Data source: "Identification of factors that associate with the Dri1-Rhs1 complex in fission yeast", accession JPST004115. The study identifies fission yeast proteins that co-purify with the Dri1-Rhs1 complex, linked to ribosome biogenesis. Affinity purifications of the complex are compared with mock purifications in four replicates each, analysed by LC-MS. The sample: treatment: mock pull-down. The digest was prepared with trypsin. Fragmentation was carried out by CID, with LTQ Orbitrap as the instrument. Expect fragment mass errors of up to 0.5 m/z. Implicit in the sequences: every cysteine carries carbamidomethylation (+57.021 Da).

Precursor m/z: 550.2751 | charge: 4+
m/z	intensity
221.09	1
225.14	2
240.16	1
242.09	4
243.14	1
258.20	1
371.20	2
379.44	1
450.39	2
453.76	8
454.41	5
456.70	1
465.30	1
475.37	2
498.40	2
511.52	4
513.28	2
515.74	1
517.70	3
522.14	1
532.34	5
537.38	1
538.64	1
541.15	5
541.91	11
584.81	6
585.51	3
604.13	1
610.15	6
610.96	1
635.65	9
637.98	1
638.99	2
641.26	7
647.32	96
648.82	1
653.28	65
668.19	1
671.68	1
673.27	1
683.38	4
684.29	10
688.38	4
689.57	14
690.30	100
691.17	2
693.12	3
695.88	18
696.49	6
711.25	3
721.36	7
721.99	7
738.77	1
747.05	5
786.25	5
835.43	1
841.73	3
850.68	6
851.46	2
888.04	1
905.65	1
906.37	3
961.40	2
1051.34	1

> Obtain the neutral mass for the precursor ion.
By the relation M = (m/z − 1.00728) × 4, M is 2197.071 Da.

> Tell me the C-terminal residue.
Lysine, symbol K.

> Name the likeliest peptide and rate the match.
IQEKEEGDTFDAFGNKIEK
Confidence in the match: confident, 99%

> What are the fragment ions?
653.28 y17(3+); 695.88 y18(3+); 684.29 y12-NH3(2+) or y12-H2O(2+); 635.65 y11(2+); 453.76 y8(2+); 721.36 y13(2+); 850.68 y15(2+); 584.81 y10(2+); 242.09 b2; 511.52 y9(2+); 688.38 y6; 693.12 y12(2+); 906.37 y8; 225.14 b2-NH3

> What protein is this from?
Elongation factor 3 (tef3, O94489), residues 995 to 1013.